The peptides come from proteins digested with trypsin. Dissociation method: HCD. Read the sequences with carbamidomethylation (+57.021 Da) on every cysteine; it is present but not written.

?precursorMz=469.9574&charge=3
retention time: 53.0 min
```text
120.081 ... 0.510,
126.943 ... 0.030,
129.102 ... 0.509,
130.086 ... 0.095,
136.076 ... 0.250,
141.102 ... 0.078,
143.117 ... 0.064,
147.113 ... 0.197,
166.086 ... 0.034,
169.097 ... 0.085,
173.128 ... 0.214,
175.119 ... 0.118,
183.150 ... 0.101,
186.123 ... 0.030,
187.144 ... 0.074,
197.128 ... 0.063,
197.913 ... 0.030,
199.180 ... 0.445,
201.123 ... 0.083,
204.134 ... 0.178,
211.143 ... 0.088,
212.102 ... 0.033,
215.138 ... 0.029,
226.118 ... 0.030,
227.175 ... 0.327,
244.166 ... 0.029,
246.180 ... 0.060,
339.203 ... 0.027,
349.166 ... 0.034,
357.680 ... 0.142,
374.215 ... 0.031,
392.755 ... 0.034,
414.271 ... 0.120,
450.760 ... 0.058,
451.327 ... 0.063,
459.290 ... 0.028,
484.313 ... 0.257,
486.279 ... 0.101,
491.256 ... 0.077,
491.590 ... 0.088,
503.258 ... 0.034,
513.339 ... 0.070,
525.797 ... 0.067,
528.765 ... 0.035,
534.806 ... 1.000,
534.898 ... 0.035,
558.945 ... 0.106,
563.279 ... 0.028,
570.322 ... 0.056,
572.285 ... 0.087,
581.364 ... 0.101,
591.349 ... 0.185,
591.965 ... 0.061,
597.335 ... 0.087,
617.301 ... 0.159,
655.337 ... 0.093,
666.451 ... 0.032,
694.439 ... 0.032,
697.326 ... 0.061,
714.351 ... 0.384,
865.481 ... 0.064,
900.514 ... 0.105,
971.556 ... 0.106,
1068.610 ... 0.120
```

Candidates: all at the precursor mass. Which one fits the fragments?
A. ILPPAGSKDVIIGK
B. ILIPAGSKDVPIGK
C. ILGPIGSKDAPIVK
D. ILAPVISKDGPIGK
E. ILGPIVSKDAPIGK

(B)
Ion types: b and y; matched: 4 for A, 12 for B, 4 for C, 6 for D and 5 for E.

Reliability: secure, 99%
Annotation: y11²⁺ 534.806 | y1-H2O 129.102 | a2 199.180 | b2 227.175 | y1 147.113 | y12²⁺ 591.349 | y2 204.134 | y11 1068.610 | y4 414.271 | y10 971.556 | y9 900.514 | y10²⁺ 486.279 | y1-NH3 130.086 | y5 513.339 | y11-H2O²⁺ 525.797 | y9²⁺ 450.760 | y2-H2O 186.123 | internal PAG 226.118 | internal IPAG 339.203